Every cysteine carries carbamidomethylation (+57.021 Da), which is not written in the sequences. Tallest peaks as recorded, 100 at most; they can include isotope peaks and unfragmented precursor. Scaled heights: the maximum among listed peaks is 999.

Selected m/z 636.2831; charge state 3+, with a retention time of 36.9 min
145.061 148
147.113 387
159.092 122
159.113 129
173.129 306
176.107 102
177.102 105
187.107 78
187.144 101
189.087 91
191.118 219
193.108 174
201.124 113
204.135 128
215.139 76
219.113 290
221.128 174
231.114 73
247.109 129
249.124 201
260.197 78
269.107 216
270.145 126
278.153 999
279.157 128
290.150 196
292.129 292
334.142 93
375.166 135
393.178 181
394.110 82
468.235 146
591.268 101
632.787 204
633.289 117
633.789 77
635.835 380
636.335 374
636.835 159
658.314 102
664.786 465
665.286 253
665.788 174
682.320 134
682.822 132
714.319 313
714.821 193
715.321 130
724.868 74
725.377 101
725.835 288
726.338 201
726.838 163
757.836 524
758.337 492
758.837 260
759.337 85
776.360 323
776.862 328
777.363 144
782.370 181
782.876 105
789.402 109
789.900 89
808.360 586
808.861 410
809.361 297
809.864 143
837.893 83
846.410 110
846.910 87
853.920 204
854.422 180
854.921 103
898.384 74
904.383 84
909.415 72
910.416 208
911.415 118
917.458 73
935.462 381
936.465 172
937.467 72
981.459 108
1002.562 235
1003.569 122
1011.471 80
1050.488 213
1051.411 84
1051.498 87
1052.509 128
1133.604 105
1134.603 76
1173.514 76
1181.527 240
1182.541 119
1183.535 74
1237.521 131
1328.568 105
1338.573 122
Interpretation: SGFTSVM(ox)MDGSLREDMK
Conf.: 99%
PTMs: oxidation on M7; Molecular formula: C77H127N21O29S3; Calculated mass: 1905.8271 Da; Intensity explained: 62%; Bonds covered: 11 of 16; Precursor neutral mass: 1905.827 Da; Stretches of unproven order: S1-G2, G10-E14
Interpreted peaks: 147.11 -> y1 | 278.15 -> y2 | 935.46 -> y8 | 468.24 -> y8^2 | 1050.49 -> y9 | 1181.53 -> y10 | 591.27 -> y10^2 | 1328.57 -> y11 | 664.79 -> y11^2 | 714.32 -> y12^2 | 808.36 -> y14^2 | 145.06 -> b2 | 292.13 -> b3 | 393.18 -> b4 | 757.84 -> b14^2 | 917.46 -> y8-H2O | 632.79 -> y11-CH4SO^2 | 682.32 -> y12-CH4SO^2 | 776.36 -> y14-CH4SO^2 | 375.17 -> b4-H2O | 159.11 -> int. SV-CO | 173.13 -> int. SL-CO | 187.11 -> int. SV | 189.09 -> int. TS | 201.12 -> int. SL | 221.13 -> int. FT-CO | 231.11 -> int. FT-H2O | 247.11 -> int. VM(ox) | 249.12 -> int. FT | 334.14 -> int. SVM(ox) | 394.11 -> int. M(ox)MD | 279.16 -> y2 13C | 633.29 -> y11-CH4SO^2 13C | 633.79 -> y11-CH4SO^2 13C2 | 665.29 -> y11^2 13C | 665.79 -> y11^2 13C2 | 682.82 -> y12-CH4SO^2 13C | 714.82 -> y12^2 13C | 715.32 -> y12^2 13C2 | 758.34 -> b14^2 13C | 758.84 -> b14^2 13C2 | 759.34 -> b14^2 13C3 | 776.86 -> y14-CH4SO^2 13C | 777.36 -> y14-CH4SO^2 13C2 | 808.86 -> y14^2 13C | 809.36 -> y14^2 13C2 | 809.86 -> y14^2 13C3 | 936.47 -> y8 13C | 937.47 -> y8 13C2 | 1051.50 -> y9 13C | 1182.54 -> y10 13C | 1183.54 -> y10 13C2

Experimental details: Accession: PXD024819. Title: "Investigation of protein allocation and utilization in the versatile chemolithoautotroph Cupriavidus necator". The sample was obtained from Cupriavidus necator H16. Recorded for this sample: strain: H16 (DSM 428); genome: GCA_000009285.2; material: whole cells; setting: chemostat steady state; medium: minimal medium, ammonium limitation (fructose carbon source); dilution rate: 0.20 per hour. Digestion of the proteins employed trypsin. The measurements used Q Exactive HF as the mass spectrometer and HCD for fragmentation.